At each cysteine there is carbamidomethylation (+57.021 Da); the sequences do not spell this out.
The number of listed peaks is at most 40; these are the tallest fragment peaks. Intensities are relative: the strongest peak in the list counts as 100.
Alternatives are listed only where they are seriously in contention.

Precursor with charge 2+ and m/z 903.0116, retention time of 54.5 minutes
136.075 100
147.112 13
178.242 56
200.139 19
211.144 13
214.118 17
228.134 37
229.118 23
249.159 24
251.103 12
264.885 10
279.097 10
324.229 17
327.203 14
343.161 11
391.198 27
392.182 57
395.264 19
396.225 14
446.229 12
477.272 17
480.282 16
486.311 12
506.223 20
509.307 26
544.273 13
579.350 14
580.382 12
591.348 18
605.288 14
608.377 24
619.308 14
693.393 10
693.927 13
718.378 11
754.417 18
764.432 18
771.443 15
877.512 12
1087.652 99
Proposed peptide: LDYINVPILANVYVAK (confidence 99%)
Elemental formula: C86H137N19O23; Error: -2.7 ppm; Matched intensity: 71%; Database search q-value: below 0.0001; Observed mass: 1804.009 Da
Assignments: 136.08 (imm. Y) | 147.11 (y1) | 200.14 (y2-H2O) | 211.14 (PI internal) | 214.12 (NV internal) | 228.13 (IN internal) | 229.12 (b2) | 251.10 (DY-CO internal) | 279.10 (DY internal) | 324.23 (PIL internal) | 327.20 (INV internal) | 391.20 (YIN internal) | 392.18 (b3) | 395.26 (PILA internal) | 480.28 (y4) | 506.22 (DYIN internal) | 509.31 (PILAN internal) | 579.35 (y5) | 608.38 (PILANV internal) | 619.31 (b5) | 693.39 (y6) | 718.38 (b6) | 764.43 (y7) | 877.51 (y8) | 1087.65 (y10)

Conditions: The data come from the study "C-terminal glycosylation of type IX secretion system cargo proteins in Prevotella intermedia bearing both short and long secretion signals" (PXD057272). The biological source of the sample is Prevotella intermedia ATCC 25611 = DSM 20706. Conditions of this sample: strain: ATCC 25611; medium: brain-heart infusion and tryptic soy broth with hemin, vitamin K and cysteine; time: 24 h growth. Peptides were generated by digestion with trypsin. MS/MS acquired on Orbitrap Fusion Lumos.